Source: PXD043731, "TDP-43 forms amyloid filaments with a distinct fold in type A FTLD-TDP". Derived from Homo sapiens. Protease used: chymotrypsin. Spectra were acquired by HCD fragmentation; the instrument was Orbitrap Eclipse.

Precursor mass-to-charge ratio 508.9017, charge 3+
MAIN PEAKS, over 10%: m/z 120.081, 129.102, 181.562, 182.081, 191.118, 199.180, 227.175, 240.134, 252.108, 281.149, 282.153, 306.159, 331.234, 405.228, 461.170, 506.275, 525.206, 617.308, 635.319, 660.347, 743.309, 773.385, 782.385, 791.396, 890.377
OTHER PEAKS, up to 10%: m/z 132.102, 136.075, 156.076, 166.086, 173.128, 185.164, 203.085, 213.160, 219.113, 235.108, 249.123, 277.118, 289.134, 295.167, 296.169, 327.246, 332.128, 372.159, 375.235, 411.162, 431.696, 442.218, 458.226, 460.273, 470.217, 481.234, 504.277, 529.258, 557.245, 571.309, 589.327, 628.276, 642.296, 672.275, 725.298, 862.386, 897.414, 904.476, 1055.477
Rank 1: AFNHSADFETVRM [99%]
Modifications: none
Matched intensity: 39%
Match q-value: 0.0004
From protein: Actin-related protein 2 (ACTR2, P61160)
Organism: Homo sapiens
Specificity: one end was not made by the enzyme
Fragment annotation: [(306.16, "y2"), (405.23, "y3"), (506.28, "y4"), (635.32, "y5"), (782.39, "y6"), (897.41, "y7"), (1055.48, "y9"), (219.11, "b2"), (470.22, "b4"), (557.25, "b5"), (743.31, "b7"), (372.16, "b7(2+)"), (890.38, "b8"), (289.13, "y2-17"), (617.31, "y5-18"), (725.30, "b7-18"), (191.12, "a2"), (442.22, "a4"), (862.39, "a8"), (411.16, "int. HSAD"), (120.08, "Imm-F")]